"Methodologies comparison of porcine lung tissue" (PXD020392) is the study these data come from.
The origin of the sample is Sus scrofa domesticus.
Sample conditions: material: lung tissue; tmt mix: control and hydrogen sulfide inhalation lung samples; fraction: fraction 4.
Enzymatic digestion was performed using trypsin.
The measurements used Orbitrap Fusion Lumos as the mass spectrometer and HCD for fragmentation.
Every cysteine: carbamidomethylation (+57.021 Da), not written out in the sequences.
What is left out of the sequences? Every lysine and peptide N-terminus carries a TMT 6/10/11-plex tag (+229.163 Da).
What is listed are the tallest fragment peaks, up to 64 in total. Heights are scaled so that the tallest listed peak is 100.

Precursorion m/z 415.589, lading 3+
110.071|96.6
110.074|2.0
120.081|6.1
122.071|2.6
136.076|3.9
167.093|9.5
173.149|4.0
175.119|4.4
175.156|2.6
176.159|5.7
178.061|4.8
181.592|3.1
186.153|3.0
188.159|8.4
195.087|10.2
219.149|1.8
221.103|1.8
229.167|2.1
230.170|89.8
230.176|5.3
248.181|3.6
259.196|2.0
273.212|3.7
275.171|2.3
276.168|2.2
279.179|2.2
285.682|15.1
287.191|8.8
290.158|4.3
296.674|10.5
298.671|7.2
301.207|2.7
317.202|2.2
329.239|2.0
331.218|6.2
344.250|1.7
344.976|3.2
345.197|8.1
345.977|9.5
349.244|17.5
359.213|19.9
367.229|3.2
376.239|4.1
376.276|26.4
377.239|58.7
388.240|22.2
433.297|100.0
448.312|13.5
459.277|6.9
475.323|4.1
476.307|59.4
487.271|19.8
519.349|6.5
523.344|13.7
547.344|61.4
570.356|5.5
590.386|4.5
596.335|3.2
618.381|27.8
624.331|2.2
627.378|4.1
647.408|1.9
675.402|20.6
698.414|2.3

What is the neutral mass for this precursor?
Take the m/z, subtract 1.00728, multiply what remains by 3, and you get 1243.745 Da.

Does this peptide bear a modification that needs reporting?
No.

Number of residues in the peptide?
The peptide is 8 residues long.

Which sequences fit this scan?
FVAAGHGK
Confidence: very high, 99%

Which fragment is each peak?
[(110.071, "imm. H"), (120.081, "imm. F"), (167.093, "int(GH-CO)"), (195.087, "int(GH)"), (230.170, "whole tag"), (285.682, "y3²⁺"), (349.244, "a1"), (376.276, "y1"), (377.239, "b1"), (433.297, "y2"), (448.312, "a2"), (476.307, "b2"), (519.349, "a3"), (547.344, "b3"), (570.356, "y3"), (590.386, "a4"), (618.381, "b4"), (627.378, "y4"), (647.408, "a5"), (675.402, "b5"), (698.414, "y5")]

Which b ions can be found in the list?
b1, b2, b3, b4 and b5.

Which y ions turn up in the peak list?
y1, y2, y3, y4 and y5.